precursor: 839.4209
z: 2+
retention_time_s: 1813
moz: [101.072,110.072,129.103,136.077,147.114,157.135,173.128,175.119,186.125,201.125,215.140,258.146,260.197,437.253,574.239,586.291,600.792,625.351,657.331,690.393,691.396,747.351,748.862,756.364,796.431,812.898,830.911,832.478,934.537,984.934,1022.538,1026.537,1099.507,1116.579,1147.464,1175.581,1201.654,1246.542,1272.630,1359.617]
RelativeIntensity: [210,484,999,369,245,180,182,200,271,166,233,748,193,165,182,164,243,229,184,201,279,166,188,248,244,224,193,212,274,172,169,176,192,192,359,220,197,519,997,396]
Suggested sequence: YGGKPYTDYLTMLR
Chance of being right: 90%
Modified residues: none; Formula: C77H116N18O22S; Monoisotopic mass: 1676.8232 Da; Mass error: +2.4 ppm; Cleavages seen: 4 of 13; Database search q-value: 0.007; Precursor neutral mass: 1676.827 Da
What each peak is: 175.119 y1 +R | 796.431 y6 | 1175.581 y9 +YTD | 1272.630 y10 +P | 830.911 parent-NH3²⁺ | 136.077 imm. Y

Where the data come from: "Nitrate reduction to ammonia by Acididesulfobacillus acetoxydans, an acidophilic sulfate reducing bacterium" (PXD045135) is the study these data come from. Taxon: Acididesulfobacillus acetoxydans. Cells sonicated, proteins reduced, alkylated, captured by protein aggregation capture, trypsin digested, C8 cleanup; nanoLC EASY-nLC1000 C18 50 min gradient, Orbitrap Exploris 480 DDA, MaxQuant LFQ. Recorded for this sample: strain: DSM 29876; material: cells; medium: anoxic basal medium with glycerol and yeast extract; time: mid-exponential phase; treatment: nitrate as electron acceptor (20 mM nitrate). For digestion, trypsin was used. Mass spectrometer Orbitrap Exploris 480, fragmentation HCD.